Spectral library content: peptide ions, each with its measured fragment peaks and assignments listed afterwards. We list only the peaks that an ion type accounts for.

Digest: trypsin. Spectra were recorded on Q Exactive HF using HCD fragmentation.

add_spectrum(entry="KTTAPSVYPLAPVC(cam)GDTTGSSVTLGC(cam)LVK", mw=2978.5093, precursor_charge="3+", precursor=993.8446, mass_to_charge=[211.144, 218.060, 246.181, 256.130, 266.150, 282.181, 284.160, 333.086, 357.160, 359.266, 402.234, 434.135, 445.245, 447.223, 473.256, 519.297, 529.209, 576.319, 630.253, 667.374, 685.393, 689.404, 790.450, 827.896, 830.446, 848.454, 889.515, 925.956, 961.479, 976.557, 1058.580, 1063.586, 1066.544, 1101.626, 1111.613, 1112.611, 1120.608, 1129.627, 1221.650, 1322.719, 1325.745, 1437.719, 1494.742, 1654.784, 1850.892], i=[18, 9, 9, 8, 12, 25, 12, 16, 21, 9, 12, 9, 7, 15, 15, 14, 27, 45, 6, 6, 21, 22, 47, 7, 18, 63, 19, 30, 6, 26, 23, 24, 6, 8, 7, 8, 47, 100, 33, 13, 13, 8, 20, 14, 6], annotation=["PL internal", "C(cam)G internal", "y2", "APS internal", "PSV-H2O internal", "PLA internal", "PSV internal", "C(cam)GD internal", "PVC(cam) internal", "y3", "b4", "C(cam)GDT internal", "YPLA internal", "PSVY internal", "b9²⁺", "y4", "PVC(cam)GD internal", "y5", "PVC(cam)GDT internal", "b7-H2O", "b7", "y6", "y7", "y16²⁺", "b8-H2O", "b8", "y8", "y18²⁺", "y19²⁺", "y9", "b10", "y10", "y21²⁺", "a11", "b11-H2O", "b11-NH3", "y11", "b11", "y12", "y13", "b13", "y14", "y15", "y16", "y18"])
Conf.: 99%

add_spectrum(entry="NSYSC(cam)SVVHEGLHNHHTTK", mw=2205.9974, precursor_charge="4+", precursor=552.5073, mass_to_charge=[174.088, 202.083, 248.161, 347.140, 349.208, 486.269, 578.285, 585.948, 587.299, 614.962, 615.295, 623.330, 646.816, 647.315, 655.823, 696.848, 705.357, 737.369, 754.892, 789.402, 789.897, 798.408, 878.425, 921.935, 922.437, 1044.529], i=[67, 44, 38, 22, 40, 31, 20, 22, 24, 25, 36, 30, 25, 33, 88, 27, 66, 25, 30, 27, 33, 100, 35, 27, 38, 25], annotation=["a2", "b2", "y2", "b3-H2O", "y3", "y4", "y10-H2O²⁺", "y15³⁺", "y10²⁺", "y16³⁺", "y16³⁺ iso1", "y5", "y11-H2O²⁺", "y11-NH3²⁺", "y11²⁺", "y12-NH3²⁺", "y12²⁺", "y6", "y13²⁺", "y14-H2O²⁺", "y14-NH3²⁺", "y14²⁺", "y15²⁺", "y16²⁺", "y16²⁺ iso1", "y9"])
Conf.: 99%

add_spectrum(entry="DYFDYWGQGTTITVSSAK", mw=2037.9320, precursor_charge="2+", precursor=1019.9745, mass_to_charge=[147.113, 159.092, 200.140, 218.150, 235.108, 251.103, 263.104, 279.098, 283.145, 305.182, 311.139, 322.156, 350.152, 392.214, 408.154, 426.164, 465.179, 491.282, 523.185, 541.194, 592.332, 676.262, 704.258, 705.422, 806.461, 890.333, 907.507, 947.359, 964.534, 1075.563, 1092.584, 1131.602, 1132.583, 1149.611, 1317.670, 1335.695, 1498.749, 1613.784], i=[15, 20, 5, 8, 5, 100, 12, 78, 8, 10, 8, 8, 8, 44, 6, 30, 7, 17, 5, 40, 33, 7, 15, 14, 12, 7, 9, 6, 46, 7, 10, 7, 9, 84, 5, 35, 6, 5], annotation=["y1", "imm(W)", "y2-H2O", "y2", "FD-CO internal", "a2", "FD internal", "b2", "YF-CO internal", "y3", "YF internal", "YW-CO internal", "YW internal", "y4", "b3-H2O", "b3", "DYW internal", "y5", "b4-H2O", "b4", "y6", "a5", "b5", "y7", "y8", "b6", "y9", "b7", "y10", "y11-NH3", "y11", "y12-H2O", "y12-NH3", "y12", "y13-H2O", "y13", "y14", "y15"])
Conf.: 99%

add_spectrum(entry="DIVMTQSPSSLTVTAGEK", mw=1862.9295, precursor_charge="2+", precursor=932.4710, mass_to_charge=[129.103, 130.087, 147.113, 198.088, 201.124, 215.086, 216.099, 229.119, 230.115, 233.096, 258.145, 299.136, 314.154, 317.147, 328.187, 332.164, 333.177, 343.143, 361.155, 385.209, 404.215, 448.187, 459.228, 505.263, 532.281, 542.265, 545.294, 560.277, 579.806, 604.332, 670.325, 705.378, 757.349, 759.880, 775.367, 818.469, 905.495, 992.529, 1071.577, 1089.581, 1158.602, 1176.613, 1286.657, 1287.650, 1304.674, 1405.723, 1536.757], i=[5, 3, 6, 3, 48, 4, 5, 100, 15, 9, 13, 3, 9, 10, 80, 7, 14, 7, 6, 9, 13, 7, 9, 36, 3, 7, 5, 10, 4, 11, 3, 19, 3, 3, 4, 7, 8, 7, 4, 86, 5, 54, 4, 13, 10, 17, 7], annotation=["y1-H2O", "y1-NH3", "y1", "QS-H2O internal", "a2", "MT-H2O internal", "QS internal", "b2", "TQ internal", "MT internal", "y2-H2O", "TQS-H2O internal", "VMT-H2O internal", "TQS internal", "b3", "VMT internal", "y3", "MTQ-H2O internal", "MTQ internal", "PSSL internal", "y4", "MTQS internal", "b4", "y5", "a5", "b5-H2O", "y11²⁺", "b5", "y12-H2O²⁺", "y6", "b6-H2O", "y7", "b7-H2O", "y15-H2O²⁺", "b7", "y8", "y9", "y10", "y11-H2O", "y11", "y12-H2O", "y12", "y13-H2O", "y13-NH3", "y13", "y14", "y15"])
Conf.: 99%

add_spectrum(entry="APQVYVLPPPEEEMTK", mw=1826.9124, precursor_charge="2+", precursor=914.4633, mass_to_charge=[129.102, 130.087, 136.076, 141.103, 147.113, 169.097, 297.156, 325.186, 368.231, 396.226, 488.250, 559.283, 658.357, 863.383, 960.439, 1039.477, 1057.486], i=[14, 46, 43, 11, 30, 15, 12, 28, 9, 22, 14, 12, 10, 17, 34, 10, 100], annotation=["y1-H2O", "y1-NH3", "imm(Y)", "a2", "y1", "b2", "b3", "PQV internal", "a4", "b4", "PQVY internal", "b5", "b6", "y7", "y8", "y9-H2O", "y9"])
Conf.: 99%